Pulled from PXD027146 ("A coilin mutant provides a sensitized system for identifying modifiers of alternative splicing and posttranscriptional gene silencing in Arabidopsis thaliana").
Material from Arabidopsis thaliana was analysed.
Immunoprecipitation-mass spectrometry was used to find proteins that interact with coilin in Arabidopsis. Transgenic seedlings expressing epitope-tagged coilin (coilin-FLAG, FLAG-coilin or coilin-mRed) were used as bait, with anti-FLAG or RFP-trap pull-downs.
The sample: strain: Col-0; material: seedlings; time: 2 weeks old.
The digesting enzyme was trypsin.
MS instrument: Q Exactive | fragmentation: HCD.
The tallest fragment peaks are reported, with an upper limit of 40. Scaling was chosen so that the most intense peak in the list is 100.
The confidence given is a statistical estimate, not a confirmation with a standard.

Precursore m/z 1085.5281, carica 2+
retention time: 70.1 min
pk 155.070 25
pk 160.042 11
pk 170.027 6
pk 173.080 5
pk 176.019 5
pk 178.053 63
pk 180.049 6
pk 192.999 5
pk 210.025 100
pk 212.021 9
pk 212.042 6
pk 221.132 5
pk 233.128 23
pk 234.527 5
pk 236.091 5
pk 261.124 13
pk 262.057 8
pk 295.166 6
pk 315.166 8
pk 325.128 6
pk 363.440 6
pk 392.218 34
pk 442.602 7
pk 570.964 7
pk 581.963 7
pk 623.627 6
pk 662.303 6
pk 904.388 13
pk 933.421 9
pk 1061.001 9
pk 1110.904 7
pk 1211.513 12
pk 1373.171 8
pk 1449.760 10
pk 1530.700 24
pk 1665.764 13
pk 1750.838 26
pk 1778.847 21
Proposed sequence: MTEVNRSDYDNVIGALPYL
Est. probability: 90%
PTMs: none; Chemical formula: C95H148N24O32S; Monoisotopic mass: 2169.0412 Da; Mass error: +0.2 ppm; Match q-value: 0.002; Precursor neutral mass: 2169.042 Da; Cleavage: one end was not made by the enzyme
Assigned peaks: {"y2": 295.166, "y3": 392.218, "b8": 933.421, "b10": 1211.513, "b15": 1665.764, "b16": 1778.847}